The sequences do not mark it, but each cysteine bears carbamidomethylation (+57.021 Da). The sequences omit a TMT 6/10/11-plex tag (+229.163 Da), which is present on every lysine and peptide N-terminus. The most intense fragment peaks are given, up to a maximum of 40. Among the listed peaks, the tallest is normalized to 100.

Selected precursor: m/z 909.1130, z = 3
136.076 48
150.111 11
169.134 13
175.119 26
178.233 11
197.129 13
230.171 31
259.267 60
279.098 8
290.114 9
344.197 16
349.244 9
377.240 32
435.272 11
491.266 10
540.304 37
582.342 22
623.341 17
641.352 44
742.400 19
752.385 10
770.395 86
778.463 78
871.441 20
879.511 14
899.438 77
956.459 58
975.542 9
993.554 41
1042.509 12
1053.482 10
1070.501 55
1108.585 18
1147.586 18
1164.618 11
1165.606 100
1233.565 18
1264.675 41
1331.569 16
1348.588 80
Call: FYTEEGNYDIVGN(deam)NTPVFFIR
How sure: 0.98
Mods: deamidation on N13
Elemental formula: C124[13C]4H182N27[15N]O38
Calculated mass: 2724.3274 Da
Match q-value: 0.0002
Precursor neutral mass: 2724.317 Da
Fragment ions: imm Y 136.076; internal-PV-CO 169.134; y1 175.119; internal-PV 197.129; tag ion 230.171; internal-YD 279.098; internal-PVF 344.197; a1 349.244; b1 377.240; y3 435.272; internal-PVFF 491.266; b2 540.304; y4 582.342; b3-H2O 623.341; b3 641.352; a4 742.400; b4-H2O 752.385; b4 770.395; y6 778.463; a5 871.441; y7 879.511; b5 899.438; b6 956.459; y8-H2O 975.542; y8 993.554; a7 1042.509; b7-NH3 1053.482; b7 1070.501; y9 1108.585; y10-H2O 1147.586; y10 1165.606; b8 1233.565; y11 1264.675; b9-NH3 1331.569; b9 1348.588

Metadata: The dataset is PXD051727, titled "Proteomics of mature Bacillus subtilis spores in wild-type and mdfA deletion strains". Origin (species): Bacillus subtilis PY79. Recorded for this sample: strain: PY79; material: mature spores; extract: high pH reversed-phase peptide fraction; fraction: 4. Enzyme: trypsin. For these measurements the instrument was Orbitrap Fusion.